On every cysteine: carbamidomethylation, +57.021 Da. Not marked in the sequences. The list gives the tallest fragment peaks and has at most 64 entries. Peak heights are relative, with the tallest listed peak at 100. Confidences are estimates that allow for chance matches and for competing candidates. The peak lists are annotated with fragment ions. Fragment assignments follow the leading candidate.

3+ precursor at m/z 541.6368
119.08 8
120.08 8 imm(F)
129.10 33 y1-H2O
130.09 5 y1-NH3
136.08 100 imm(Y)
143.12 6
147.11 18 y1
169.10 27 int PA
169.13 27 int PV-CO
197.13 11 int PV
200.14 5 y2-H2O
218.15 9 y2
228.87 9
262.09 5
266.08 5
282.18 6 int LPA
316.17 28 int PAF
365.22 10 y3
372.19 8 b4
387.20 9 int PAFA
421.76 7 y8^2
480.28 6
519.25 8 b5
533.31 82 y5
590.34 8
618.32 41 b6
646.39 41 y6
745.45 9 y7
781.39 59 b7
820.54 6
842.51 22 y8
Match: AGDKFVYPVLPAFAK
Certainty: 0.99
Chemical formula: C80H119N17O19
Theoretical neutral mass: 1621.8868 Da
Precursor mass error: +1.1 ppm
Explained intensity: 92%
Source protein: Probable mitochondrial pyruvate carrier 2 (mpc-2, O01578)
Neutral mass: 1621.889 Da
Order not shown by the fragments: A1-K4, P11-A12

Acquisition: Sample from Caenorhabditis elegans. Conditions of this sample: material: whole animals, neuronal proteins labelled by TurboID; genotype: pan-neuronal pkc-1(A160E) gain of function; pan-neuronal TurboID; time: young adult; extract: streptavidin-enriched proteins, total peptides. The protease used was trypsin. Spectra from Q Exactive HF, fragmentation method HCD.